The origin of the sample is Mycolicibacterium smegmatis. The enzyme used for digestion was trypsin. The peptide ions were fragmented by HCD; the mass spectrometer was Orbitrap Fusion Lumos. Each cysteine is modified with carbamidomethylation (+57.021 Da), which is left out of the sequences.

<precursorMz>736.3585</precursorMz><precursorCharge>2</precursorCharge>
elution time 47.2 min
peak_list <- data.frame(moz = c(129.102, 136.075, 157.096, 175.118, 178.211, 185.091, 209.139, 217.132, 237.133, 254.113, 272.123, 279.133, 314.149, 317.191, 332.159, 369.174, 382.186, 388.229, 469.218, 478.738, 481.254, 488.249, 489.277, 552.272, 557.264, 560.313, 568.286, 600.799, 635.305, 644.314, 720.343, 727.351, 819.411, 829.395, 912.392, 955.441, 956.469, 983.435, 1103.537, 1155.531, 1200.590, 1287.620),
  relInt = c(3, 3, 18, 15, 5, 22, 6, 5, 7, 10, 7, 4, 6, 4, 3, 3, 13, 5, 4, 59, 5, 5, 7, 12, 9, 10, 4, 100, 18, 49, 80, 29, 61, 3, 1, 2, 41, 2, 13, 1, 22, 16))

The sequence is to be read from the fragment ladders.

The 2+ precursor ion, m/z 736.3585, has neutral mass 1470.702 Da.

y fragments, read from the C-terminus, starting with one water and one proton (19.018):
y1 175.118: +156.100 = R
y3 317.191: +142.073 = maybe A + A
y4 388.229: +71.038 = A
y5 489.277: +101.048 = T
y6 560.313: +71.036 = A
y7 720.343: +160.030 = C(+57.02)
y8 819.411: +99.068 = V
y9 956.469: +137.058 = H
y10 1103.537: +147.068 = F
y11 1200.590: +97.053 = P
y12 1287.620: +87.030 = S
Remaining mass between the last y ion and MH+: 184.09 = a mass that would fit P + S

b ions: N-terminus first, starting mass one proton (1.007):
b2 185.091: +184.084 = a mass that would fit P + S
b3 272.123: +87.032 = S
b4 369.174: +97.051 = P
b? 912.392: +543.218 = a gap, left open
b? 983.435: +71.043 = A
b? 1155.531: +172.096 = a mass that would fit A + T
Going from the last b ion to the whole peptide (MH+ minus water): 298.17 = a gap, left open

These singly charged ions give only part of the sequence: <184.084>SPFHVCATA<142.073>R.

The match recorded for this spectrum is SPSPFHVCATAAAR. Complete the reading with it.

- SP: calculated 184.085, observed 184.084
- AA: calculated 142.074, observed 142.073
The whole peptide comes to 1470.704 Da, against 1470.702 measured.

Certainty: 99%
Annotation:
157.096	a2
175.118	y1
185.091	b2
209.139	int. HV-CO
237.133	int. HV
254.113	b3-H2O
272.123	b3
314.149	int. SPF-H2O
317.191	y3
332.159	int. SPF
369.174	b4
382.186	int. PFH
388.229	y4
469.218	int. SPFH
478.738	y9++
481.254	int. PFHV
489.277	y5
552.272	y10++
560.313	y6
600.799	y11++
644.314	y12++
720.343	y7
727.351	parent-H2O++
819.411	y8
912.392	b8
955.441	a9
956.469	y9
983.435	b9
1103.537	y10
1155.531	b11
1200.590	y11
1287.620	y12